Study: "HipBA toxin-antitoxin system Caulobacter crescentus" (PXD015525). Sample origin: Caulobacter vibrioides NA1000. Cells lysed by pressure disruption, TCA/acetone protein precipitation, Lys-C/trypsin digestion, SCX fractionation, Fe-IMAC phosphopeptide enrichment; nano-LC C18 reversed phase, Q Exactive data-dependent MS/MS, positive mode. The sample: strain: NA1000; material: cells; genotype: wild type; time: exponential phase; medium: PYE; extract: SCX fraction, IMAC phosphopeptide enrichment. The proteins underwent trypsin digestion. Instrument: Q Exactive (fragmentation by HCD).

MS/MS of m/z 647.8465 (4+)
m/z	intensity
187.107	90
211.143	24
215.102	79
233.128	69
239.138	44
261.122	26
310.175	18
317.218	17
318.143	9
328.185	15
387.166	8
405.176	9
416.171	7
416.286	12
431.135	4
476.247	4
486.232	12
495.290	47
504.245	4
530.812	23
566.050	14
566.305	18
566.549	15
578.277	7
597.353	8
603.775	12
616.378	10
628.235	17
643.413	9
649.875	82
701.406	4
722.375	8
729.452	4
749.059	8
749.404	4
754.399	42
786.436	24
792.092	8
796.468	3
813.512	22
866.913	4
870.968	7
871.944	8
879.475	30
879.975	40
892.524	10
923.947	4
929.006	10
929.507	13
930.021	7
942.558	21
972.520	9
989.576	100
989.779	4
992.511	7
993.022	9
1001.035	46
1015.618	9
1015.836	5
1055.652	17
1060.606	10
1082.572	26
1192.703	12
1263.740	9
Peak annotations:
y3: 317.22
y4: 416.29
y6: 643.41
y8: 813.51
y9: 942.56
y10: 1055.65
y11: 1192.70
y12: 1263.74
y15²⁺: 786.44
y16²⁺: 879.48
y17²⁺: 929.01
y18²⁺: 972.52
y19²⁺: 1001.04
y20²⁺: 1082.57
y21³⁺: 754.40
y21⁴⁺: 566.05
y22³⁺: 792.09
b2: 215.10
b3: 328.19
y14-NH3²⁺: 749.40
y16-NH3²⁺: 870.97
b3-H2O: 310.18
a2: 187.11
internal IP: 211.14
internal PY-CO: 233.13
internal PY: 261.12
internal PYG: 318.14
internal PYGS: 405.18
internal PYGSV: 504.25
y21⁴⁺ iso1: 566.31
y16²⁺ iso1: 879.98
y17²⁺ iso1: 929.51
Peptide call: DVIPYGSVWGNHAHLEGLNLVGLK
Match confidence: very strong
Other possibilities: -
Mods: none | Molecular formula: C119H182N32O33 | Calculated monoisotopic mass: 2587.3547 Da | Share of listed intensity explained: 60% | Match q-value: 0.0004 | Neutral mass: 2587.357 Da | Order taken from the database: D1-V2, G10-H12, G17-L18, N19-L20, G22-K24